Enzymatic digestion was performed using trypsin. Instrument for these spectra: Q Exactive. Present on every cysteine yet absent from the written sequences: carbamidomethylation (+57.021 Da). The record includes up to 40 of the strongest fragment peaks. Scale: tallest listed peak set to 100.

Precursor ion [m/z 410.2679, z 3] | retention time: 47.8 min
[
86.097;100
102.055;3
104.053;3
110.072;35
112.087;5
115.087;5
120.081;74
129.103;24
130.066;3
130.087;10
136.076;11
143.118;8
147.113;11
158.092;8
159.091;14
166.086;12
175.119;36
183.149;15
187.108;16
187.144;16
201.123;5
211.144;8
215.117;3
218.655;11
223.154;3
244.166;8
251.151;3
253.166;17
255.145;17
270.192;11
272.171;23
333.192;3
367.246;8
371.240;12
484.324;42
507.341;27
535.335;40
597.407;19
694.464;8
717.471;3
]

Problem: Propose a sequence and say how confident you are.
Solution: LRPPAPLLVPR (prob. 0.99)

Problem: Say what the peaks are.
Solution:
- 175.12: y1
- 272.17: y2
- 371.24: y3
- 484.32: y4
- 597.41: y5
- 694.46: y6
- 270.19: b2
- 367.25: b3
- 535.34: b5
- 158.09: y1-NH3
- 255.15: y2-NH3
- 253.17: b2-NH3
- 507.34: a5
- 183.15: int. PL-CO
- 211.14: int. PL
- 86.10: imm(L/I)
- 112.09: imm(R-NH3)

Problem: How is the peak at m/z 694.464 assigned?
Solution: The peak at m/z 694.464 is the ion y6, which here means the last 6 residues (PLLVPR), charge 1+.